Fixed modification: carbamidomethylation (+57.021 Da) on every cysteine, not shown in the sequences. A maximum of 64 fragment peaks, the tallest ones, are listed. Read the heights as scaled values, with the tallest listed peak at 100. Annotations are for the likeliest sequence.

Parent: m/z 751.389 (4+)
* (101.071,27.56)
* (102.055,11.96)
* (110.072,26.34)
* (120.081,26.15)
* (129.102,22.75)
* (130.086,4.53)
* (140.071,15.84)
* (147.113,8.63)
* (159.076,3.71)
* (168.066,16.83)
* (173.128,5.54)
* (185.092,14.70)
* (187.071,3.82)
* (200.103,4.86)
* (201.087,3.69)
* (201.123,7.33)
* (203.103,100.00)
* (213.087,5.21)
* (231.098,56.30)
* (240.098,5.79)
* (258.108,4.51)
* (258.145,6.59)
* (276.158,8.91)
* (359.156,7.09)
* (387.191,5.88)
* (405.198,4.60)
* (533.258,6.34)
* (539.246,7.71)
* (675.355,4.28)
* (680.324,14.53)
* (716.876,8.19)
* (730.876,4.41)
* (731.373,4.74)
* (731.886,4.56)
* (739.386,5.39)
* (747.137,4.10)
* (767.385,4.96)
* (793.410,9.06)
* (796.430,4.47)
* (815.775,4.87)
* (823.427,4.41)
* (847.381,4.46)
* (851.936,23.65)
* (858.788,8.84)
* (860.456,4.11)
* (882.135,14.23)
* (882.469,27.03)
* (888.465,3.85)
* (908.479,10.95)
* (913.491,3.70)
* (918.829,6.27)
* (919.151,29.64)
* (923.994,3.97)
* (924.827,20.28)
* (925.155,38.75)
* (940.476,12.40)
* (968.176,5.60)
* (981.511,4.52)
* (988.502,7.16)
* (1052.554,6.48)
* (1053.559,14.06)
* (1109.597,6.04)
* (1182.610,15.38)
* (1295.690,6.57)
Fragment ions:
y1 147.113
y2 276.158
y3 405.198
y3 2+ 203.103
y4 533.258
y5 680.324
y6 793.410
y7 940.476
y8 1053.559
y9 1182.610
y10 1295.690
y11 2+ 716.876
y14 2+ 888.465
y15 2+ 923.994
y16 2+ 988.502
y17 2+ 1052.554
y22 3+ 882.135
y23 3+ 924.827
b2 231.098
b3 359.156
y1-H2O 129.102
y1-NH3 130.086
y2-H2O 258.145
y3-H2O 387.191
b2-H2O 213.087
precursor-NH3 4+ 747.137
internal-QA 200.103
internal-AE 201.087
internal-EQ-H2O 240.098
internal-EQ 258.108
immonium Q 101.071
immonium E 102.055
immonium H 110.072
immonium F 120.081
y22 3+ isotope 882.469
y23 3+ isotope 925.155
Putative peptide: TEQAENLLKEAITEHIELFLFQEEK (confidence 99%)
Cleavages seen: 17 of 24; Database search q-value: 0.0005; Measured neutral mass: 3001.527 Da; Order not fixed by the main ion series: T1-E2, A4-L8, I12-E14

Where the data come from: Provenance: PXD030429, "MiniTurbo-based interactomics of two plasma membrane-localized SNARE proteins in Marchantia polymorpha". Organism of origin: Marchantia polymorpha. Proteolysis: trypsin. Instrument: Q Exactive; fragmentation: HCD.